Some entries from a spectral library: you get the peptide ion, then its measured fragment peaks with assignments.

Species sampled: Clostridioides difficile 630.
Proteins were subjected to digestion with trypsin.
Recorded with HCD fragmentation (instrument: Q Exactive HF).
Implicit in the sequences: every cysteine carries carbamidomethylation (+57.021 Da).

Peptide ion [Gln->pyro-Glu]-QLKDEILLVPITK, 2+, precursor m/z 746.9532
120.080|6
129.103|65 <y1-H2O+>
129.113|2
130.086|8 <y1-NH3+>
136.076|8
147.113|13 <y1+>
175.119|2
183.150|13 <internal PI-CO>
197.128|6 <a2+>
201.124|2
211.144|10 <internal PI>
215.139|6 <internal IT>
226.119|3
227.176|2 <internal IL>
230.151|10 <y2-H2O+>
240.133|3
244.131|2 <internal KD>
248.161|44 <y2+>
268.165|2
294.182|2 <internal PIT-H2O>
305.955|3
305.995|8
312.193|13 <internal PIT>
340.259|2 <internal ILL>
353.219|3 <b3+>
356.219|2 <internal EIL>
358.160|3 <internal DEI>
361.244|2 <y3+>
440.289|3 <y4-H2O+>
450.238|10 <b4-H2O+>
451.234|2
458.298|100 <y4+>
466.303|3
468.246|25 <b4+>
471.242|3 <internal DEIL>
486.257|2 <internal LKDE>
557.365|16 <y5+>
567.320|2
579.279|2 <b5-H2O+>
581.331|6
584.332|3
597.288|15 <b5+>
634.897|3 <y11++>
665.369|2
670.447|12 <y6+>
682.379|11 <a6+>
692.361|2 <b6-H2O+>
710.372|12 <b6+>
783.535|20 <y7+>
795.461|7 <a7+>
809.437|2
811.490|2
823.465|10 <b7+>
824.458|3
896.615|6 <y8+>
908.545|2 <a8+>
922.515|6
936.540|9 <b8+>
974.545|6
1007.623|2
1017.581|2
1025.659|3 <y9+>
1035.613|11 <b9+>
1140.683|3 <y10+>
Reliability: 0.99

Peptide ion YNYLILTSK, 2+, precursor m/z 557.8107
119.050|6
129.102|7 <y1-H2O+>
130.087|3 <y1-NH3+>
136.076|100 <Imm-Y>
147.045|4
147.113|8 <y1+>
181.098|1
191.081|3
199.181|4 <internal LI-CO>
210.793|5
215.140|1 <internal LT>
216.135|3 <y2-H2O+>
227.176|7 <internal LI>
233.092|26
234.145|13 <y2+>
249.161|6 <internal YL-CO>
250.119|9 <a2+>
261.087|14 <b2-NH3+>
277.154|9 <internal YL>
278.114|33 <b2+>
278.150|1
284.161|1
310.210|1 <internal ILT-H2O>
317.182|1 <y3-H2O+>
328.224|2 <internal ILT>
335.193|24 <y3+>
346.173|1
390.240|6 <internal YLI>
391.198|7 <internal NYL>
396.156|13
397.243|1
424.149|3 <b3-NH3+>
430.268|5 <y4-H2O+>
441.177|5 <b3+>
448.277|21 <y4+>
504.281|1 <internal NYLI>
509.238|9
543.355|3 <y5-H2O+>
561.361|23 <y5+>
656.433|1 <y6-H2O+>
674.447|15 <y6+>
819.499|1 <y7-H2O+>
837.508|19 <y7+>
896.514|1
934.524|2 <y8-NH3+>
951.552|7 <y8+>
Reliability: 0.99

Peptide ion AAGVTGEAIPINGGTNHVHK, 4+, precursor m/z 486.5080
110.072|14 <Imm-H>
115.087|11 <a2+>
129.102|24 <y1-H2O+>
130.087|10 <y1-NH3+>
136.076|21
147.113|11 <y1+>
159.077|4
183.149|70
187.071|4
187.108|11
199.181|44
200.104|5 <b3+>
201.087|4
211.144|18
227.176|16
260.196|5
266.160|10 <y2-H2O+>
271.176|4 <a4+>
284.171|16 <y2+>
288.118|6 <internal TGE>
299.171|9 <b4+>
305.987|7
325.189|4 <internal PIN>
359.157|15 <internal TGEA>
379.214|29
385.870|3
391.874|20 <y11+++>
464.726|4
473.239|5 <y9-H2O++>
473.728|6 <y9-NH3++>
482.244|13 <y9++>
515.245|4
532.275|5
538.786|10 <y10++>
540.247|4
560.304|12
568.272|4 <b7-H2O+>
578.307|5 <y11-H2O++>
578.802|9 <y11-NH3++>
581.240|4
586.285|16 <b7+>
587.311|47 <y11++>
612.298|4
623.270|11
624.339|5
629.325|9 <a8+>
639.311|13 <b8-H2O+>
657.319|22 <b8+>
680.310|6
689.349|4
746.369|100
757.422|14
771.398|5
791.374|5
792.407|5 <y7+>
809.352|15
817.359|4
835.385|4
849.432|14 <y8+>
859.452|32
890.453|6 <b19-NH3++>
946.457|5 <y9-NH3+>
963.477|40 <y9+>
1076.575|4 <y10+>
Reliability: 0.99